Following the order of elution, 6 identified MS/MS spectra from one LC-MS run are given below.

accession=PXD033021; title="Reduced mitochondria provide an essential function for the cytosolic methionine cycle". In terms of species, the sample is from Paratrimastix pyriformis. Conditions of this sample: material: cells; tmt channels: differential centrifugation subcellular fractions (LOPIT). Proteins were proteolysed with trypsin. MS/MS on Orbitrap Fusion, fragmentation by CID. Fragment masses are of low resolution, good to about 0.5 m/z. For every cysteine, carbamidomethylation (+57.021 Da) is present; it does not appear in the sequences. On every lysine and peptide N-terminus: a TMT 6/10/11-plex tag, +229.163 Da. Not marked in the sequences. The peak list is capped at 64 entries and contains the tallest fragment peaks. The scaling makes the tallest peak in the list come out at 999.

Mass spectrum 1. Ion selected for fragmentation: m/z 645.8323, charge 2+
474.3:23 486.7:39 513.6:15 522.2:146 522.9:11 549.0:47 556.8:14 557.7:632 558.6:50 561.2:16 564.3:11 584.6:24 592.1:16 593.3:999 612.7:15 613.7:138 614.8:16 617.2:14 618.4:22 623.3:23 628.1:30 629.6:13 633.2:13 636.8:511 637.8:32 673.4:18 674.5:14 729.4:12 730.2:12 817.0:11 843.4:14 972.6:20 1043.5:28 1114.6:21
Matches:
* LMSPANEAAAS: 99%
Mass error: +0.9 ppm | Species: Paratrimastix pyriformis | Termini: one end was not made by the enzyme
Peaks accounted for: 474.3 (b2); 729.4 (b5); 972.6 (b7); 1043.5 (b8); 1114.6 (b9); 636.8 (p-H2O++)

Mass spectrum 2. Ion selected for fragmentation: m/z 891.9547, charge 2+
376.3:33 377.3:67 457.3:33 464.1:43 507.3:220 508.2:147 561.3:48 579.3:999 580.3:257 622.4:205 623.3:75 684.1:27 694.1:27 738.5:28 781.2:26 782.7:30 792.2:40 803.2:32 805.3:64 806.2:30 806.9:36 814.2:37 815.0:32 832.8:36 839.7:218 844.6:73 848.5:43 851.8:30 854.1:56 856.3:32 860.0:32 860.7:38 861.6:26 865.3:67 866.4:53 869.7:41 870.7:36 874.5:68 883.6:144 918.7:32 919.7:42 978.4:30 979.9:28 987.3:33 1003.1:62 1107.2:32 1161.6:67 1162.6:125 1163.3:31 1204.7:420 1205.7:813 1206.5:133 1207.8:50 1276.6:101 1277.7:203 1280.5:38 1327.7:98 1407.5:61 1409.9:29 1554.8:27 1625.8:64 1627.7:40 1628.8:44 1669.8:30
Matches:
* FSDPEIQN(deam)DMK: 85%
* FSDPEIQ(deam)NDMK: 10%
Mass error: +2.1 ppm
Peaks accounted for, assuming the first: 376.3 (y1); 507.3 (y2); 622.4 (y3); 1204.7 (y8); 377.3 (b1); 579.3 (b3); 805.3 (b5); 1161.6 (b8); 1276.6 (b9); 1407.5 (b10); 848.5 (y5-NH3); 561.3 (b3-H2O); 580.3 (b3 M+1); 623.3 (y3 M+1); 806.2 (b5 M+1)

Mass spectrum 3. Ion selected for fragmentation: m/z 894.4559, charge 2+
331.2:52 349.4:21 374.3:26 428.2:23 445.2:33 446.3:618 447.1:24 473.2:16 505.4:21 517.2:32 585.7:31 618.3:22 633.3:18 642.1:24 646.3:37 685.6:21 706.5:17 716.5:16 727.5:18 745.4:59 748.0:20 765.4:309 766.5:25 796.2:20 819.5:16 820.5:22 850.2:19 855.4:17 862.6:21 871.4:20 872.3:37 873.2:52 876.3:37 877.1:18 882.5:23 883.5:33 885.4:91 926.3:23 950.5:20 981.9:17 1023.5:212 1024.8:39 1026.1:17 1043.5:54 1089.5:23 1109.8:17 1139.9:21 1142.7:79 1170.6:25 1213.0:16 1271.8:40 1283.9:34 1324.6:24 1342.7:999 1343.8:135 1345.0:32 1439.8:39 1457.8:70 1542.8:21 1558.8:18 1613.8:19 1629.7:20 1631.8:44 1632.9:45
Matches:
* TN(deam)AEVYDFLSTAAR: 98%
Mass error: +1.8 ppm
Peaks accounted for: 505.4 (y5); 765.4 (y7); 1043.5 (y9); 1271.8 (y11); 1342.7 (y12); 1457.8 (y13); 331.2 (b1); 446.3 (b2); 517.2 (b3); 646.3 (b4); 745.4 (b5); 1023.5 (b7); 1170.6 (b8); 1283.9 (b9); 1542.8 (b12); 1613.8 (b13); 862.6 (y8-H2O); 1324.6 (y12-H2O); 1439.8 (y13-H2O); 428.2 (b2-H2O); 885.4 (p-H2O++); 447.1 (b2 M+1); 766.5 (y7 M+1); 1343.8 (y12 M+1)

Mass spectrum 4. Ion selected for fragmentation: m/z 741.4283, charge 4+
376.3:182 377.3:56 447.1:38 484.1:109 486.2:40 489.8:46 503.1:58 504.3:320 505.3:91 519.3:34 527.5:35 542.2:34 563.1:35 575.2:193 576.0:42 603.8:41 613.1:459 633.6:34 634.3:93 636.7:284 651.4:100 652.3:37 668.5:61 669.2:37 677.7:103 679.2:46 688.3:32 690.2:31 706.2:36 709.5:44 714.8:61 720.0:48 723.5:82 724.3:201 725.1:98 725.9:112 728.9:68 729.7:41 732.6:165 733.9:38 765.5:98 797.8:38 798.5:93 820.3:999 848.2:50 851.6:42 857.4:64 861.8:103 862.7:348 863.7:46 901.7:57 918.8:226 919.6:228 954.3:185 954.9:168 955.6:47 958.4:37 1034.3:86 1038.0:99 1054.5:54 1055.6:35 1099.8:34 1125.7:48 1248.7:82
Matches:
* LGKPIDIASIQQIACENFQK at M+2: 99%
Species: Paratrimastix pyriformis
Peaks accounted for: 376.3 (y1); 504.3 (y2); 651.4 (y3); 765.5 (y4); 1054.5 (y6); 1125.7 (y7); 848.2 (y12++); 677.7 (b9++); 733.9 (b10++); 918.8 (b13++); 954.3 (b14++); 1034.3 (b15++); 1248.7 (b8-H2O); 634.3 (b8++ or y3-NH3); 377.3 (y1 M+1); 505.3 (y2 M+1); 652.3 (y3 M+1); 1055.6 (y6 M+1)

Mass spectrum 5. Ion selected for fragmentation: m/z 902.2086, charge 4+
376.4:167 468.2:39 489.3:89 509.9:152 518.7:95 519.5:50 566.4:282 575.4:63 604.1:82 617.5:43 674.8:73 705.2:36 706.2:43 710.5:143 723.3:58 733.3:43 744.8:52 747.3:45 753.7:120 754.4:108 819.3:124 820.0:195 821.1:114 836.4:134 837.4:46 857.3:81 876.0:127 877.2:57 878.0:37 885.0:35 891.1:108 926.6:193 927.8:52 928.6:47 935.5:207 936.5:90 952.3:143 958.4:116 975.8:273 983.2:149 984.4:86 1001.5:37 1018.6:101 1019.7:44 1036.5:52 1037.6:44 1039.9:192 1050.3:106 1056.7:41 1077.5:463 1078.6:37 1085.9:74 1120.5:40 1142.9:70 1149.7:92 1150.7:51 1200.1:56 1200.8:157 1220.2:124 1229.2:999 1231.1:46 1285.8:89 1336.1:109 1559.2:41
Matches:
* NDYTLVTIGDDGFLTLMSADNETREDLK at M+1: 85%
* something unlisted: 15%
Species: Paratrimastix pyriformis
Peaks accounted for: 376.4 (y1); 489.3 (y2); 733.3 (y4); 617.5 (y8++); 710.5 (y10++); 876.0 (y13++); 926.6 (y14++); 983.2 (y15++); 1056.7 (y16++); 1200.1 (y19++); 857.3 (y21+++); 1336.1 (y22++); 891.1 (y22+++); 723.3 (b4); 836.4 (b5); 935.5 (b6); 1036.5 (b7); 518.7 (b7++); 1149.7 (b8); 1050.3 (b17++); 1077.5 (b27+++); 1018.6 (b7-H2O); 975.8 (b16-H2O++); 837.4 (b5 M+1); 936.5 (b6 M+1); 1019.7 (b7-H2O M+1); 1150.7 (b8 M+1)

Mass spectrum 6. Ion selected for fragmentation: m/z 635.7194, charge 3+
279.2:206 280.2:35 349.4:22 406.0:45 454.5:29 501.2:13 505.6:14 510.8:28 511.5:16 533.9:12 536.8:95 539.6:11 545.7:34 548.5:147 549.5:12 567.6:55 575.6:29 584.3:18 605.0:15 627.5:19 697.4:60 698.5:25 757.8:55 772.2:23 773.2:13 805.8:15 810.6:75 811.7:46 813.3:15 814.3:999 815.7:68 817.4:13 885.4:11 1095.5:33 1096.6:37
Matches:
* QLILLPLLENHIPY: 99%
Mass error: +1.3 ppm | Species: Paratrimastix pyriformis | Termini: one end was not made by the enzyme
Peaks accounted for: 279.2 (y2); 772.2 (y6); 885.4 (y7); 1095.5 (y9); 548.5 (y9++); 697.4 (b4); 810.6 (b5); 510.8 (b7++); 567.6 (b8++); 757.8 (b11++); 814.3 (b12++); 698.5 (b4 M+1); 773.2 (y6 M+1); 811.7 (b5 M+1)